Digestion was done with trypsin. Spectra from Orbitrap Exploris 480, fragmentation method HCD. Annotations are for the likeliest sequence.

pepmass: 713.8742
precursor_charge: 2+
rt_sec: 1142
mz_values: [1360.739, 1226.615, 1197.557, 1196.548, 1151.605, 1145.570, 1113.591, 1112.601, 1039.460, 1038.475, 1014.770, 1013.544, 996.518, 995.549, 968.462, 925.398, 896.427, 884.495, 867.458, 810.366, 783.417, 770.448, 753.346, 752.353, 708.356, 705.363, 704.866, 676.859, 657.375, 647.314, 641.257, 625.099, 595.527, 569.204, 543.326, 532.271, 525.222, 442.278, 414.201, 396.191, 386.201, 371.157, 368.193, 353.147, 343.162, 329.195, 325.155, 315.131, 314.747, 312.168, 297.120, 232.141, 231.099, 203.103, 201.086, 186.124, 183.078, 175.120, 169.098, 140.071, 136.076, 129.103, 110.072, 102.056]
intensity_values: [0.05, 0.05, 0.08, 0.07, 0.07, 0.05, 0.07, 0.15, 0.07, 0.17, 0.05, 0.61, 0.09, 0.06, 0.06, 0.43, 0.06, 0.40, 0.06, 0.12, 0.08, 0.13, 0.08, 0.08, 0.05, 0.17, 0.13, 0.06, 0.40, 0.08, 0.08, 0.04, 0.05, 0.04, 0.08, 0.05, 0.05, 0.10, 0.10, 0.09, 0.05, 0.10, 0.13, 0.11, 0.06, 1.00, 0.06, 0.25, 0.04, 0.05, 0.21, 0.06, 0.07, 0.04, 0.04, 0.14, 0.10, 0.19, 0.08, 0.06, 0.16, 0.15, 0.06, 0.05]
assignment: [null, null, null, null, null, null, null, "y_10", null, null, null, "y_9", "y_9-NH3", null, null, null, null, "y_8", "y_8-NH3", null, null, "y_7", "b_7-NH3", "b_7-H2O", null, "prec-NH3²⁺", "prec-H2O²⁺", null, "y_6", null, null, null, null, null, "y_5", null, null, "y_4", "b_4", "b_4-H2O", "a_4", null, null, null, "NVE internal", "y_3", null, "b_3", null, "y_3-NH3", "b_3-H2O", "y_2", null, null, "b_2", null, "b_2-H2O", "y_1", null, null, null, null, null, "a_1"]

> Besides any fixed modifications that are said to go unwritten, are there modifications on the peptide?
No, nothing to report.

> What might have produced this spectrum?
EANVENINTIPGR, high
Looks chimeric with: ETGTIDYDEVER [z=2] - b_2 231.099, y_4 532.271, y_6 810.366, y_7 925.398, y_8 1038.475, y_10 1196.548